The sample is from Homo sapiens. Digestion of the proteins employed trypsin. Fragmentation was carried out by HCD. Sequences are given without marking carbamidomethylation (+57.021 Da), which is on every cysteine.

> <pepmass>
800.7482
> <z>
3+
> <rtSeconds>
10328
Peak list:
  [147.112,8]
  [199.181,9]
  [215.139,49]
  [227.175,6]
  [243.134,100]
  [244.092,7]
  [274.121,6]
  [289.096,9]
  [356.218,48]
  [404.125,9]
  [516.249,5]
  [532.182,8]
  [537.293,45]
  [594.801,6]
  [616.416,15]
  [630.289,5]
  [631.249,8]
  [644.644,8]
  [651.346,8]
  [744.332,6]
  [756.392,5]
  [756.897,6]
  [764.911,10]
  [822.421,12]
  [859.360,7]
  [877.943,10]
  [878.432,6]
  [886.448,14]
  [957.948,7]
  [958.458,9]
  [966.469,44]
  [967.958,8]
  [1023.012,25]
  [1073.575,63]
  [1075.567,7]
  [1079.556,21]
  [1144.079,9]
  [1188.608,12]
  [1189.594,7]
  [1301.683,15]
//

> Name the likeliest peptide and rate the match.
IELLCQDQVLDPNMDLRTVK (prob. 0.99)

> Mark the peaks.
y1 at 147.112; int LL-CO at 199.181; a2 at 215.139; int LL at 227.175; b2 at 243.134; int QD at 244.092; int LC at 274.121; int CQ at 289.096; b3 at 356.218; int CQD at 404.125; int ELLC at 516.249; int CQDQ at 532.182; y9^2 at 537.293; y10^2 at 594.801; y5 at 616.416; y11^2 at 651.346; y13-NH3^2 at 756.392; y13-NH3^2 iso1 at 756.897; y13^2 at 764.911; y14^2 at 822.421; y15-NH3^2 at 877.943; y15^2 at 886.448; y16-NH3^2 at 957.948; y16-NH3^2 iso1 at 958.458; y16^2 at 966.469; y17^2 at 1023.012; y9 at 1073.575; y18^2 at 1079.556; y19^2 at 1144.079; y10 at 1188.608; y11 at 1301.683

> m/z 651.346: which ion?
At m/z 651.346: y11^2, corresponding to the last 11 residues (LDPNMDLRTVK), charge 2+.